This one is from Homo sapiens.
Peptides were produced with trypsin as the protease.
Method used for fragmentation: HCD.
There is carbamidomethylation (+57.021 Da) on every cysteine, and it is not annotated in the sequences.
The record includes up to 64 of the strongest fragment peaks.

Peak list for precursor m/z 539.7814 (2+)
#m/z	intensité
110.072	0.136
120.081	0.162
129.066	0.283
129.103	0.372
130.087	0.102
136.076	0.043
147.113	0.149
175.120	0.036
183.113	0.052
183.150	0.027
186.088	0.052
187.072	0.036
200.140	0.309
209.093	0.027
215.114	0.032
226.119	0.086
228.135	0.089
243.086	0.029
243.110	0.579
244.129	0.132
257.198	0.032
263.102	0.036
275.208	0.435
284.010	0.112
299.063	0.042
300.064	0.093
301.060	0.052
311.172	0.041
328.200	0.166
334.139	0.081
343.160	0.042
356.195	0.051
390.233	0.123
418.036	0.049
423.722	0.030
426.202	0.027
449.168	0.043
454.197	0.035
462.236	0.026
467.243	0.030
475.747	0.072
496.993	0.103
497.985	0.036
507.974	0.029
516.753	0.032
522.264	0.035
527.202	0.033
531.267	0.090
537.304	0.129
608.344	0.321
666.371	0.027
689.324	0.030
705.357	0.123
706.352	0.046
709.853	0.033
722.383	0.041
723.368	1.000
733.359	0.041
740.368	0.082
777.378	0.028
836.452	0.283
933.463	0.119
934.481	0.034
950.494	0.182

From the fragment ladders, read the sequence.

The neutral mass calculated from the precursor m/z 539.7814 and charge 2+ is 1077.548 Da.

y fragments, read from the C-terminus, starting with one water and one proton (19.018):
y1 147.113: +128.095 = K
y2 275.208: +128.095 = K
y3 390.233: +115.025 = D
y4 537.304: +147.071 = F
y5 608.344: +71.040 = A
y6 723.368: +115.024 = tentatively D
y7 836.452: +113.084 = L/I
y8 950.494: +114.042 = N
From the last y ion up to MH+: 128.06 = a gap (could be Q, or A + G, in either order)

From a start of one proton (1.007), the b ions read from the N-terminal end:
b? 129.066: +128.059 = a gap (could be Q, or A + G, in either order)
b? 243.110: +114.044 = N
b? 356.195: +113.085 = L/I
b? 689.324: +333.129 = a gap (could be F + W, or M(+15.99) + W, in either order)
The gap from the last b ion to the whole peptide (MH+, less water) is 371.22, which corresponds to a gap that this step does not resolve

These singly charged ions give only part of the sequence: {128.059}NL{115.024}AFDKK. Any L could be I.

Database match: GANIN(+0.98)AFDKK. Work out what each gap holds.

GA weighs 128.059, for the gap of 128.059.
N(+0.98) weighs 115.027, for the gap of 115.024.
Whole peptide: calculated 1077.545 Da, measured 1077.548.

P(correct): 99%
Fragment assignments: imm. F 120.081; b2 129.066; y1-H2O 129.103; y1-NH3 130.087; y1 147.113; int(AN) 186.088; int(N(+0.98)A) 187.072; int(NI-CO) 200.140; a3 215.114; int(NI) 228.135; b3 243.110; int(DK) 244.129; y2-H2O 257.198; int(FD) 263.102; y2 275.208; a4 328.200; int(N(+0.98)AF) 334.139; int(NIN(+0.98)) 343.160; b4 356.195; y3 390.233; int(N(+0.98)AFD) 449.168; b5-NH3 454.197; int(AFDK) 462.236; y8-NH3^2+ 467.243; y8^2+ 475.747; p-NH3^2+ 531.267; y4 537.304; y5 608.344; b7 689.324; y6-H2O 705.357; y6-NH3 706.352; y6 723.368; y7 836.452; y8-NH3 933.463; y8 950.494